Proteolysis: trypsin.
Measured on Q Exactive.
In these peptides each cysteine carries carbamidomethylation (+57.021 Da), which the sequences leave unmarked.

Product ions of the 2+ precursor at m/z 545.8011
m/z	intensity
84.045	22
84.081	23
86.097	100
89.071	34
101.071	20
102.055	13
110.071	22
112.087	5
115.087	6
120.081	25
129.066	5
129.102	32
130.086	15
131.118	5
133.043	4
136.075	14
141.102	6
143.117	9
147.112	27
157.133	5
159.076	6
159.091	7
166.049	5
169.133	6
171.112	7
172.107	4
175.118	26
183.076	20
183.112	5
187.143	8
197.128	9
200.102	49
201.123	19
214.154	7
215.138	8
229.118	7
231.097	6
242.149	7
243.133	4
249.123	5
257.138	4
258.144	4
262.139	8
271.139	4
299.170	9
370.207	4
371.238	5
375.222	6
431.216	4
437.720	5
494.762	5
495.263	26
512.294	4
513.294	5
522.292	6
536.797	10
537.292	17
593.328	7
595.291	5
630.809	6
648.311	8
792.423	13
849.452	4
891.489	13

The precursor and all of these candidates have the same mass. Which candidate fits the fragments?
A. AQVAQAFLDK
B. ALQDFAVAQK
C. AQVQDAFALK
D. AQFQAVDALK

A, peptide AQVAQAFLDK.

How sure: 0.90
Explained peaks:
imm. Q-NH3 84.045
imm. K-NH3 84.081
imm. L/I 86.097
imm. Q 101.071
imm. F 120.081
y1-H2O 129.102
y1-NH3 130.086
VA-CO internal 143.117
y1 147.112
VA internal 171.112
a2 172.107
b2-NH3 183.076
b2 200.102
LD-CO internal 201.123
LD internal 229.118
y2 262.139
AQA internal 271.139
b3 299.170
b4 370.207
y3 375.222
y4 522.292
y5 593.328
y7 792.423
y8 891.489